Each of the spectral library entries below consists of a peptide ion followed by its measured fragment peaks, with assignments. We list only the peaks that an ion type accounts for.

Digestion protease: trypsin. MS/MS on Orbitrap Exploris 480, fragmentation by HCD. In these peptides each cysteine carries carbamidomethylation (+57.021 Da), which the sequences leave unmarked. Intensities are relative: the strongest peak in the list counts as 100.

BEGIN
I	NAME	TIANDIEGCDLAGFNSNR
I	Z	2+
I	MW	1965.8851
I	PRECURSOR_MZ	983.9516
peak_mz,INTENSITY %,Ion
175.119,14.8,y1
187.144,80.9,a2
215.139,50.6,b2
286.176,14.8,b3
301.114,37.0,internal AND
376.194,16.9,y3
414.198,13.3,internal IAND
490.236,32.2,y4
498.221,18.0,b5-NH3
515.245,30.6,b5
694.326,70.9,y6
765.364,50.9,y7
878.448,29.6,y8
993.472,26.8,y9
1153.507,19.5,y10
1210.529,100.0,y11
1339.568,93.5,y12
1452.651,25.0,y13
1567.674,16.7,y14
END
Match confidence: secure

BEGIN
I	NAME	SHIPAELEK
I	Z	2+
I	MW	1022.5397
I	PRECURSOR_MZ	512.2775
peak_mz,INTENSITY %,Ion
102.055,2.6,imm. E
110.071,3.3,imm. H
129.102,8.8,y1-H2O
130.086,4.5,y1-NH3
147.113,8.0,y1
169.097,1.8,internal PA
197.104,7.8,a2
207.088,2.5,b2-H2O
223.155,2.3,internal HI-CO
225.098,100.0,b2
243.134,1.4,internal EL
251.150,2.6,internal HI
258.144,2.8,y2-H2O
276.156,3.6,y2
298.140,7.8,internal PAE
320.172,3.4,b3-H2O
338.182,42.7,b3
389.239,5.5,y3
411.224,7.3,internal IPAE
468.760,4.4,y8++
503.268,1.2,parent-H2O++
518.282,2.6,y4
540.267,8.1,internal PAELE
589.319,2.7,y5
635.315,3.1,b6
668.362,2.1,y6-H2O
686.372,79.3,y6
748.402,1.8,b7
799.456,29.4,y7
877.446,1.8,b8
END
Match confidence: secure

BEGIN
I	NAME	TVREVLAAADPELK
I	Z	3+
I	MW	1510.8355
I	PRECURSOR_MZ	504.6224
peak_mz,INTENSITY %,Ion
102.055,14.4,imm. E
129.102,100.0,y1-H2O
130.087,22.1,y1-NH3
147.113,47.1,y1
173.128,20.3,a2
260.197,18.9,y2
486.293,90.2,y4
585.335,62.8,b5
672.359,39.8,y6
698.419,58.6,b6
743.395,40.4,y7
769.465,40.2,b7
814.432,32.0,y8
END
Match confidence: probable

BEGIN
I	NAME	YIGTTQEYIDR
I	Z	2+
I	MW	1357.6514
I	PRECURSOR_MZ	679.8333
peak_mz,INTENSITY %,Ion
136.076,55.0,imm. Y
175.119,14.3,y1
230.113,2.9,internal TQ
249.160,76.8,a2
277.154,14.2,b2
290.146,2.9,y2
334.176,3.7,b3
403.234,3.0,y3
532.754,3.0,y9-H2O++
566.294,8.8,y4
589.295,3.1,y10-H2O++
598.300,3.0,y10++
670.832,3.9,parent-H2O++
695.336,9.4,y5
823.394,12.2,y6
924.442,17.6,y7
1025.491,8.7,y8
1064.498,8.7,y9-H2O
1082.511,100.0,y9
1195.595,4.2,y10
END
Match confidence: secure

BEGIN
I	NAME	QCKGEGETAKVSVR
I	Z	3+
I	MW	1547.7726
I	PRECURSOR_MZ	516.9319
peak_mz,INTENSITY %,Ion
101.071,2.5,a1
102.055,4.2,imm. E
175.119,6.0,y1
294.695,6.6,y5++
330.210,3.1,y6++
361.219,5.4,y3
380.738,3.4,y7++
420.903,2.6,y12+++
460.290,15.6,y4
473.768,4.3,y9++
474.249,2.7,y13+++
510.928,58.9,parent-H2O+++
511.258,100.0,parent-NH3+++
558.281,3.5,y11-NH3++
566.801,14.3,y11++
588.385,6.4,y5
621.839,2.6,y12-H2O++
630.850,6.9,y12++
659.423,3.9,y6
710.861,3.6,y13++
760.463,2.8,y7
END
Match confidence: secure

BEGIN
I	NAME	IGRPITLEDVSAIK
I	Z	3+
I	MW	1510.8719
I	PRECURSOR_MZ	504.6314
peak_mz,INTENSITY %,Ion
102.055,56.9,imm. E
129.102,100.0,y1-H2O
130.086,38.8,y1-NH3
147.113,93.4,y1
201.123,44.8,y4-NH3++
260.197,88.3,y2
310.697,20.2,b6-H2O++
319.702,24.9,b6++
358.163,22.6,internal LED
418.268,43.7,y4
517.333,23.0,y5
537.347,31.2,b5
620.388,56.6,b6-H2O
632.360,69.8,y6
638.401,91.5,b6
699.911,34.4,y13++
700.411,37.7,y13++ isotope
743.392,24.2,y7-H2O
751.485,40.1,b7
761.402,99.6,y7
874.486,21.4,y8
975.538,21.5,y9
END
Match confidence: secure